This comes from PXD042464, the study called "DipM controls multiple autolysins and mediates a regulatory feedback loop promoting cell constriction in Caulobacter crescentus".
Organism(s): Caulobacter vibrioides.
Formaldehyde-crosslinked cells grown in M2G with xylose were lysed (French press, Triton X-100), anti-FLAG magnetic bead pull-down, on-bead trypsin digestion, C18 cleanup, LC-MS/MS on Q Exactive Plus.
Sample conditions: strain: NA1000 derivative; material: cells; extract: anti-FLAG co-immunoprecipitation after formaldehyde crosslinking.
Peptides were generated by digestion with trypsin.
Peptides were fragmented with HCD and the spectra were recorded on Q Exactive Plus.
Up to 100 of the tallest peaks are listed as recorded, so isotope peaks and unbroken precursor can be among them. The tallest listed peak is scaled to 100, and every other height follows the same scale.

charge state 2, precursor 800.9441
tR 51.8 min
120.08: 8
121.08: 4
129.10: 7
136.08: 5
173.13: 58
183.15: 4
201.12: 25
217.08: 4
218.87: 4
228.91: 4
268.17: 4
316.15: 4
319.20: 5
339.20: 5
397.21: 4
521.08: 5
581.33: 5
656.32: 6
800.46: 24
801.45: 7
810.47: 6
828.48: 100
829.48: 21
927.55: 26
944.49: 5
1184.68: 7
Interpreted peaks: y1-H2O = 129.10; a2 = 173.13; b2 = 201.12; int. DT = 217.08; int. PGI = 268.17; b3 = 316.15; y3 = 319.20; int. PGIE = 397.21; int. PGIELA = 581.33; b7-H2O = 656.32; y8-H2O = 810.47; y8 = 828.48; y8 isotope = 829.48; y9 = 927.55; y12 = 1184.68
Best match: TVDTGSLVPGIELATK [90%]
Modified residues: none | Molecular formula: C70H121N17O25 | Backbone bonds with an ion: 6 of 15 | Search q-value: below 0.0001 | Residues the ladder does not order: T1-V2, G5-L7, P9-L13, A14-K16